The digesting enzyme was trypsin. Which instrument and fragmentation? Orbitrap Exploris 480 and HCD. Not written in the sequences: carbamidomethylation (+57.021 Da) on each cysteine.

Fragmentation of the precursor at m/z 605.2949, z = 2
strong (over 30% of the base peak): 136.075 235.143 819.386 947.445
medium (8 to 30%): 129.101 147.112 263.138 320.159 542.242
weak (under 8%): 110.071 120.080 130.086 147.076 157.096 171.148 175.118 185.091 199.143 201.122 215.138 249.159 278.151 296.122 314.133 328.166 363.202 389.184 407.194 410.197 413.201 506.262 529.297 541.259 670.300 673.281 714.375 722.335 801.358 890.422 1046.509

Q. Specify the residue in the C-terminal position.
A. K, that is, lysine.

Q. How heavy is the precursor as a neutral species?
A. 1208.575 Da; that is (m/z − 1.00728) times 2.

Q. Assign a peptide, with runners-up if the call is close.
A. YVGAPSEVEMK (confident)

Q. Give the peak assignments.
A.
147.112 y1 +K
278.151 y2 +M
407.194 y3 +E
506.262 y4 +V
722.335 y6 +SE
819.386 y7 +P
410.197 y7²⁺
890.422 y8 +A
947.445 y9 +G
1046.509 y10 +V
263.138 b2 +YV
320.159 b3 +G
129.101 y1-H2O
130.086 y1-NH3
389.184 y3-H2O
235.143 a2
157.096 VG internal
185.091 PS internal
296.122 PSE-H2O internal
314.133 PSE internal
413.201 PSEV internal
542.242 PSEVE internal
673.281 PSEVEM internal
136.075 imm(Y)